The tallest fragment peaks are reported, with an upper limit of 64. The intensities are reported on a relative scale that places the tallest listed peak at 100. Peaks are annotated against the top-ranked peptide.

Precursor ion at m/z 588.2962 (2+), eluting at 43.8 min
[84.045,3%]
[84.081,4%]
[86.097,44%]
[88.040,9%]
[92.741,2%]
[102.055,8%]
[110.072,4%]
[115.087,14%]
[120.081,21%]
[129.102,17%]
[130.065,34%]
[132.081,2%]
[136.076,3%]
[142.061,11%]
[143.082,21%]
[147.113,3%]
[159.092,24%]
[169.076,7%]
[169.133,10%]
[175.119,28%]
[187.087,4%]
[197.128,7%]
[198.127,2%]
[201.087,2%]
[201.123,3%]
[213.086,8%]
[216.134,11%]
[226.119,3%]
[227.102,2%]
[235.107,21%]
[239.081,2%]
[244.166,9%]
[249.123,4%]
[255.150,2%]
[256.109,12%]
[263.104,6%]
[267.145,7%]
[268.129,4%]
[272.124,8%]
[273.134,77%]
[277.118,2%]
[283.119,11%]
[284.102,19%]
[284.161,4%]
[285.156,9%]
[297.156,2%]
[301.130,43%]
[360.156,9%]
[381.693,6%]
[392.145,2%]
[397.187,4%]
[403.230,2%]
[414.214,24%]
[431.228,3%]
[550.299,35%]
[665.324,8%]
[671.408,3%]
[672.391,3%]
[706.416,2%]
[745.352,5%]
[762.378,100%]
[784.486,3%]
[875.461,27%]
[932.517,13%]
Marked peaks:
175.119	y1 +R
403.230	y3 +VE
550.299	y4 +F
665.324	y5 +D
762.378	y6 +P
381.693	y6 2+
875.461	y7 +L
301.130	b2 +NW
414.214	b3 +L
745.352	y6-NH3
283.119	b2-H2O
284.102	b2-NH3
397.187	b3-NH3
273.134	a2
213.086	internal-PD
235.107	internal-DF-CO
263.104	internal-DF
360.156	internal-PDF
84.045	imm. E-H2O
86.097	imm. L/I
88.040	imm. D
102.055	imm. E
120.081	imm. F
159.092	imm. W
First choice: NWLPDFVER, 0.99
Mods: none
Formula: C55H78N14O15
Precursor error: +0.6 ppm
Matched intensity: 68%
Bonds covered: 6 of 8
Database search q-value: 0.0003
Precursor neutral mass: 1174.578 Da

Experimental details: Protein digestion was performed with trypsin. Run on Q Exactive.